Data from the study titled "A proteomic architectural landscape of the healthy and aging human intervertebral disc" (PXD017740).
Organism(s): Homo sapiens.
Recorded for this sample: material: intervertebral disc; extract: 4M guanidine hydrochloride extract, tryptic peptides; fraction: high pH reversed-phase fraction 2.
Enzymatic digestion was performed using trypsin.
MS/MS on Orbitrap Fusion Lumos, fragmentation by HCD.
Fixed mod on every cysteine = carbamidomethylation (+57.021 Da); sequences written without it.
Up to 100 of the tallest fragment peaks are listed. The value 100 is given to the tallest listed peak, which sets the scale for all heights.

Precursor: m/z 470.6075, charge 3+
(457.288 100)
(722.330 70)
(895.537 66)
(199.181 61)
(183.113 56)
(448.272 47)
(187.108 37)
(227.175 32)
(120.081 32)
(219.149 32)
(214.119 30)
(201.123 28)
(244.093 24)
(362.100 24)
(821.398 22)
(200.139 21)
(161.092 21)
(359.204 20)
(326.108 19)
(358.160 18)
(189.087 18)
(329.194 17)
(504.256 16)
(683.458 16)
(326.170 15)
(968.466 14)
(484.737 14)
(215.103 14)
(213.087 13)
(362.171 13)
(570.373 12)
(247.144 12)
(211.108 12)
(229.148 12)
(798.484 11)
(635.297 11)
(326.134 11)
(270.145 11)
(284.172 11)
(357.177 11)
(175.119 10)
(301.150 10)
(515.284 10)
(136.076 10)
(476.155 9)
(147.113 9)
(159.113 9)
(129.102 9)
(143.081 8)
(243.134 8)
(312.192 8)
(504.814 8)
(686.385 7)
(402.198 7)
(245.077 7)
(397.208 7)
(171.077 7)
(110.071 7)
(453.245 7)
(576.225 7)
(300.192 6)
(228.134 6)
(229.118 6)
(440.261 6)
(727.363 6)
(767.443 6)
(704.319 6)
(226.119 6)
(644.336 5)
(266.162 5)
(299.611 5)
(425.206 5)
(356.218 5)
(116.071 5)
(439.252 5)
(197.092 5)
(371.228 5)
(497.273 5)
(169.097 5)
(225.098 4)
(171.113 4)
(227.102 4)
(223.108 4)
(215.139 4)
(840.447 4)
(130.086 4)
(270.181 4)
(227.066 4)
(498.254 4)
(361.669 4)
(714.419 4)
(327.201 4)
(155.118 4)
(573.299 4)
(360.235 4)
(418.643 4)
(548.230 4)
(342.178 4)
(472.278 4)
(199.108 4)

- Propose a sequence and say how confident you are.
    TSVNIPDLLPGRK [0.99]

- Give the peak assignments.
  129.102 = y1-H2O | 130.086 = y1-NH3 | 147.113 = y1 | 161.092 = a2 | 171.077 = b2-H2O | 189.087 = b2 | 229.148 = y4++ | 270.145 = b3-H2O | 301.150 = SVN internal | 326.170 = IPD internal | 327.201 = VNI internal | 360.235 = y3 | 402.198 = b4 | 439.252 = IPDL internal | 440.261 = y4-NH3 | 448.272 = y8++ | 457.288 = y4 | 497.273 = b5-H2O | 498.254 = b5-NH3 | 504.814 = y9++ | 515.284 = b5 | 570.373 = y5 | 683.458 = y6 | 727.363 = b7 | 798.484 = y7 | 840.447 = b8 | 895.537 = y8

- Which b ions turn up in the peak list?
  b2, b4, b5, b7 and b8.

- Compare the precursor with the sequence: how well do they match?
  Error -2.2 ppm vs. calculated m/z 470.6085.

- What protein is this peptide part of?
  Fibronectin (FN1, P02751), residues 773 to 785.